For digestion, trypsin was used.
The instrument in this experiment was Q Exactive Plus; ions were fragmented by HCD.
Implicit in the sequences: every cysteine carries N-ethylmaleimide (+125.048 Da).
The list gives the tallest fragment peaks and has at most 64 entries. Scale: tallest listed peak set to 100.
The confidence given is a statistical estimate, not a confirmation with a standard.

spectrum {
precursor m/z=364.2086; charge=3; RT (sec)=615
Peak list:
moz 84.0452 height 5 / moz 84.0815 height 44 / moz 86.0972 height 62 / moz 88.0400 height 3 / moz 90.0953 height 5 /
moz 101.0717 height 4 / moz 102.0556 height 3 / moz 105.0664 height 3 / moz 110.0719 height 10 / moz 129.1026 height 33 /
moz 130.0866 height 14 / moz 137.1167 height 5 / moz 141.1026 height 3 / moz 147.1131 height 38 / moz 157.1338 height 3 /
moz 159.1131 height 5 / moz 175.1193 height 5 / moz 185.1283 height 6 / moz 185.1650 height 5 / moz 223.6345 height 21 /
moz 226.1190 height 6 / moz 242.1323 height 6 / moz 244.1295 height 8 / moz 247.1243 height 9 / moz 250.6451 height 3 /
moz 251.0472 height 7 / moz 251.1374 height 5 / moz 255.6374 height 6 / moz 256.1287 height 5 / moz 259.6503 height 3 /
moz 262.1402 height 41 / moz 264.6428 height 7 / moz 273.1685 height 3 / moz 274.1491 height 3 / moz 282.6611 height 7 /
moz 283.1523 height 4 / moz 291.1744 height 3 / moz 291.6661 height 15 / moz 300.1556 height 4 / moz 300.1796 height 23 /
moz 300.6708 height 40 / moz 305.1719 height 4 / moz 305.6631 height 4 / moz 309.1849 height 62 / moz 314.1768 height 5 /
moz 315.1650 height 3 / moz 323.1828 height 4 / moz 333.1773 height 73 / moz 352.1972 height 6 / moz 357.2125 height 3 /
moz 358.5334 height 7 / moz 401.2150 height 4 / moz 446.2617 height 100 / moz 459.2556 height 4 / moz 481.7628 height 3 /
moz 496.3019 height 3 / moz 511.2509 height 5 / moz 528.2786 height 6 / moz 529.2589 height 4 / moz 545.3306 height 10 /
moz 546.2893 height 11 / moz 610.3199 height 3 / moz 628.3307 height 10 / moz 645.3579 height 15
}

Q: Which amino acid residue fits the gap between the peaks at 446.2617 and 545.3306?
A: Observed difference: 99.0689. Matching residue: valine (V). Residue mass: 99.0684.

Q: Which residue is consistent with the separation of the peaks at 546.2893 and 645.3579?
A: Gap of 99.0686 observed, consistent with residue mass 99.0684 for valine (V).

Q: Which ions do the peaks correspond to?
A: 147.1131 y(1)+, 262.1402 y(2)+, 333.1773 y(3)+, 446.2617 y(4)+, 223.6345 y(4)++, 545.3306 y(5)+, 273.1685 y(5)++, 481.7628 y(9)++, 129.1026 b(2)++, 459.2556 b(4)+, 546.2893 b(5)+, 645.3579 b(6)+, 323.1828 b(6)++, 130.0866 y(1)-NH3+, 244.1295 y(2)-H2O+, 315.1650 y(3)-H2O+, 528.2786 b(5)-H2O+, 529.2589 b(5)-NH3+, 264.6428 b(5)-H2O++, 628.3307 b(6)-NH3+, 314.1768 b(6)-H2O++, 358.5334 precursor-NH3+++, 157.1338 internal-LA-CO, 185.1283 internal-LA, 300.1556 internal-LAD, 84.0815 K-NH3 immonium, 86.0972 L/I immonium, 88.0400 D immonium

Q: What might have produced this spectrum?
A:
  KKDSSVLADK [almost certain]

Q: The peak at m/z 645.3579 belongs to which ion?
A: You are looking at b(6)+ at m/z 645.3579, which corresponds to the first 6 residues (KKDSSV), charge 1+.

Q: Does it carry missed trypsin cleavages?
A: Missed cleavage count: 2; located after K1 and K2.